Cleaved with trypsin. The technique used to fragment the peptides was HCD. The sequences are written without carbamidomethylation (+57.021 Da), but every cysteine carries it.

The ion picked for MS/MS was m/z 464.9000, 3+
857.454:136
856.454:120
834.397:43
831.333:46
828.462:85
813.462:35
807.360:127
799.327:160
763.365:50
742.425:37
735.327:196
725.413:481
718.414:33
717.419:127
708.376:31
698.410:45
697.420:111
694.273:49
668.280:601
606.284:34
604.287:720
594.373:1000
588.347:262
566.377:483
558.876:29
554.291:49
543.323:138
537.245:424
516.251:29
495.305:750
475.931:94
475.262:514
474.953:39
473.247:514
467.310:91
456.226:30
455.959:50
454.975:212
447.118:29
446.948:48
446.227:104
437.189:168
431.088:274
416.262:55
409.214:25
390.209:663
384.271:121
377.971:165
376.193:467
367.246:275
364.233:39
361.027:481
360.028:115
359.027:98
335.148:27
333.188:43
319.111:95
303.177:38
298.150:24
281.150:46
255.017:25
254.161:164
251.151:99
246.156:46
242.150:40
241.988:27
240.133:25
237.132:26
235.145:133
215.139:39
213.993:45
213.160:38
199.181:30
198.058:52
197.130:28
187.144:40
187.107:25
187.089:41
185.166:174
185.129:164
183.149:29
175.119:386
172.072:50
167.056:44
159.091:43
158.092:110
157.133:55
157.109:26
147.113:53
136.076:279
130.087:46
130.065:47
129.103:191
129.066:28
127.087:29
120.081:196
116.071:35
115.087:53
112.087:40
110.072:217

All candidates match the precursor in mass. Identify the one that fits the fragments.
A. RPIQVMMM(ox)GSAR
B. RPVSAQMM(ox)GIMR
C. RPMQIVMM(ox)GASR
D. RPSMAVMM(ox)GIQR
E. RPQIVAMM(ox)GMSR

Option A. Looking at matched b and y ions, we get 13 for A, 2 for B, 8 for C, 4 for D and 5 for E.

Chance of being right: 90%
Fragment matches: R-17 immonium at 112.087, y1-18 at 157.109, y1-17 at 158.092, y1 at 175.119, b2-17 at 237.132, y2 at 246.156, b2 at 254.161, y3 at 333.188, b3 at 367.246, y4 at 390.209, a4 at 467.310, y5-64 at 473.247, b4 at 495.305, y5 at 537.245, a5 at 566.377, b5 at 594.373, y6-64 at 604.287, y6 at 668.280, a6 at 697.420, b6 at 725.413, y7-64 at 735.327, y7 at 799.327, a7 at 828.462, y8-64 at 834.397, b7 at 856.454